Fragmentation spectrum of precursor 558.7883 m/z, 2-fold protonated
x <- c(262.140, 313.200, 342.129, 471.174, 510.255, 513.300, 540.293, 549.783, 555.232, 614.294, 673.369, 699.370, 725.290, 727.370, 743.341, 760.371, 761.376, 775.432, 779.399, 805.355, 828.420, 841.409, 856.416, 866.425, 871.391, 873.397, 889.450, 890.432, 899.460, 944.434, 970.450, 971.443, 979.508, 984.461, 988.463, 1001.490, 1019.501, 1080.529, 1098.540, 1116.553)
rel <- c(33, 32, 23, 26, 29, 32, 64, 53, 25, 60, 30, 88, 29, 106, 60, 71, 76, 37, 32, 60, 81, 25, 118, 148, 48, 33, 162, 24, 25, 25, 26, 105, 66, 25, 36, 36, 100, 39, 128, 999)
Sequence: HISFEEQVK
Posterior probability: 99%
Modifications: none | Formula: C50H77N13O16 | Bonds covered: 7 of 8 | Residues whose order the peaks leave open: F4-E5
Fragment assignments:
mz,ion
549.783,parent-H2O++
614.294,b5
743.341,b6
761.376,y6-H2O
779.399,y6
866.425,y7
871.391,b7
970.450,b8
979.508,y8

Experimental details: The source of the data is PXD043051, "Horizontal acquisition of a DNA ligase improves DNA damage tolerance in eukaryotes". The sample originates from Adineta vaga. Enzyme used for proteolysis: trypsin. MS used: timsTOF Pro.